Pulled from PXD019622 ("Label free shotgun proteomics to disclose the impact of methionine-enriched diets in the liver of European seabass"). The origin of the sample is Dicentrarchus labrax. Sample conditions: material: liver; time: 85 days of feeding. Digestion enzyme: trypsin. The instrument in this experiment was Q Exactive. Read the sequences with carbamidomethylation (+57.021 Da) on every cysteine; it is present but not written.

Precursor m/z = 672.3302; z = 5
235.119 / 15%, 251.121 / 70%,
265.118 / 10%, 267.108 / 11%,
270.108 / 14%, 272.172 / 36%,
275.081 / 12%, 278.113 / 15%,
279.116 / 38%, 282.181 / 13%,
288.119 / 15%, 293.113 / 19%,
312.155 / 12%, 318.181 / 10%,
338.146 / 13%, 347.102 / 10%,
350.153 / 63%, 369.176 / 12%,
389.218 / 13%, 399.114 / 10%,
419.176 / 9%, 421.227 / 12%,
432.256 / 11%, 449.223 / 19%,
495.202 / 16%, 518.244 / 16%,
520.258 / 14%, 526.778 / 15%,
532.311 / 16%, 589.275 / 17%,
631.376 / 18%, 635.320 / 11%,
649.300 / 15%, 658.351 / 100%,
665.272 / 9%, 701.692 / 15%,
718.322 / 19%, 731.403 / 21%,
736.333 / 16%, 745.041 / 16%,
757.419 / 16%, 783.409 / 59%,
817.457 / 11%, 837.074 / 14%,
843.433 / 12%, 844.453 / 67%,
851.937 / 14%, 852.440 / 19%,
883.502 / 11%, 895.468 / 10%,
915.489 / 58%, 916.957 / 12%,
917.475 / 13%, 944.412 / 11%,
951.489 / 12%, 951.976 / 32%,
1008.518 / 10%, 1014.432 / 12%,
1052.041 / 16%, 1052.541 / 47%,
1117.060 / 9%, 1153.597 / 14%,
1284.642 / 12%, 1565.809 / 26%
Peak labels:
y3 +KER 432.256
y5 +PE 658.351
y6 +V 757.419
y7 +S 844.453
y8 +A 915.489
y9 +H 1052.541
y9^2+ 526.778
y10 +T 1153.597
y11 +M 1284.642
y14 +PAI 1565.809
y14^2+ 783.409
y15^2+ +H 851.937
y17^2+ +AE 951.976
y18^2+ +L 1008.518
y19^2+ +S 1052.041
y19^3+ 701.692
y23^3+ 837.074
b2 +MF 279.116
b3 +A 350.153
b4 +V 449.223
b5 +A 520.258
b6 +E 649.300
b7 +S 736.333
b7-H2O 718.322
a2 251.121
a4 421.227
HP internal 235.119
YE-CO internal 265.118
EH internal 267.108
AES-H2O internal 270.108
GGY internal 278.113
PAI internal 282.181
AES internal 288.119
YE internal 293.113
FAV internal 318.181
AEH internal 338.146
FAVA internal 389.218
y15^2+ 13C 852.440
Match: MFAVAESLGGYESLAEHPAIMTHASVPEKER
P(correct): 0.99
Monoisotopic mass: 3356.6169 Da
Matched intensity: 73%
Bonds covered: 20 of 30
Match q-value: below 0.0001
Protein: Cystathionine gamma-lyase (cth, A0A8C4GTD9)
Organism: Dicentrarchus labrax